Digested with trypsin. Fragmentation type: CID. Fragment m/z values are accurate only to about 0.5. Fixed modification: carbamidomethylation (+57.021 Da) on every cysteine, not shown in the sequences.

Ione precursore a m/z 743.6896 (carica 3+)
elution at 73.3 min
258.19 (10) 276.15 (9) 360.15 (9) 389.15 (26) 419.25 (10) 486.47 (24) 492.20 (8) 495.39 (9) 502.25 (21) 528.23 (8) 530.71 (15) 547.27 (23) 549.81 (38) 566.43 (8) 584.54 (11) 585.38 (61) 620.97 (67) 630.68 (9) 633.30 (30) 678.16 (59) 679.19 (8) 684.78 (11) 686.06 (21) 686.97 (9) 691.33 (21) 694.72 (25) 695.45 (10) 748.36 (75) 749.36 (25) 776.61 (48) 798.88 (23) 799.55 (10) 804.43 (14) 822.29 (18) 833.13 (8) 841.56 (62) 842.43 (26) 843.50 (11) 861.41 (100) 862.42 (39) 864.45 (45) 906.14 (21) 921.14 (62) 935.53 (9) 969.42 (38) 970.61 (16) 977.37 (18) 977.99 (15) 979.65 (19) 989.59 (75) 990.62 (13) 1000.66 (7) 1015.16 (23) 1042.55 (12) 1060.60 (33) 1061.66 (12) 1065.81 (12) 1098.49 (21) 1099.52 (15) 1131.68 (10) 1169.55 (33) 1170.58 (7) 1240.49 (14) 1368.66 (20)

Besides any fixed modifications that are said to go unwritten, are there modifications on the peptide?
No modifications to list.

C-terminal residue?
Lysine, K.

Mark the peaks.
258.19 y2-H2O
276.15 y2
389.15 y3
419.25 b4
495.39 y8^2
502.25 y4
530.71 y9^2
547.27 b5
549.81 b9^2
566.43 y10^2
585.38 b10^2
620.97 b11^2
630.68 y11^2
633.30 y5
678.16 b6
679.19 b6+i
684.78 b12^2
686.06 y12-H2O^2
694.72 y12^2
748.36 y6
749.36 y6+i
776.61 y13^2
798.88 b14^2
833.13 y14-H2O^2
841.56 b7
842.43 b7+i
861.41 y7
862.42 y7+i
864.45 b15^2
906.14 y15^2
921.14 b16^2
969.42 b8
970.61 b8+i
977.37 b17^2
979.65 y16^2
989.59 y8
990.62 y8+i
1015.16 y17^2
1060.60 y9
1061.66 y9+i
1098.49 b9
1099.52 b9+i
1131.68 y10
1169.55 b10
1170.58 b10+i
1240.49 b11
1368.66 b12

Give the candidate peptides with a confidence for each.
AEAFQMYQEAAQLDMLLEK [99%]

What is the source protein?
Flotillin-1 (Flot1, O08917, Mus musculus), residues 342 to 360; it is shared, with other genes numbering 1.

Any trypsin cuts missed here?
No missed cleavages.